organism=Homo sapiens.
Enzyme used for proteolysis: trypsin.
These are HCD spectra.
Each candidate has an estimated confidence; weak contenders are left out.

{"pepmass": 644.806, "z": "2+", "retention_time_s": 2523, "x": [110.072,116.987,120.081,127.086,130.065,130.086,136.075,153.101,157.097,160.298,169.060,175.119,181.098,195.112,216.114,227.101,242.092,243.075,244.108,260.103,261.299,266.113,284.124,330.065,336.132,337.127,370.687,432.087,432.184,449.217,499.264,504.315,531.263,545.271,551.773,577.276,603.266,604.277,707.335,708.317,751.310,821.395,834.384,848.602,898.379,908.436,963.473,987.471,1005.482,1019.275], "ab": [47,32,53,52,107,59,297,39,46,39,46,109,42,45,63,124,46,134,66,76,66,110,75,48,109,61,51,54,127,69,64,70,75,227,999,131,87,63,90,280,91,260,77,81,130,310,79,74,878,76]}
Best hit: EGPPSLMQ[Deamidated]LC[Carbamidomethyl]R
Probability: 99%
PTMs: deamidation on Q8 and carbamidomethylation on C10
Formula: C53H89N15O18S2
Share of listed intensity explained: 52%
Source protein: Ankyrin repeat and SOCS box protein 9 (ASB9, Q96DX5)
Order not fixed by the main ion series: E1-G2, Q8-C10
Assignments: {"175.119": "y1", "577.276": "y4", "708.317": "y5", "821.395": "y6", "908.436": "y7", "1005.482": "y8", "551.773": "y9++", "284.124": "b3", "987.471": "y8-H2O", "169.060": "b2-H2O", "266.113": "b3-H2O", "195.112": "internal PP"}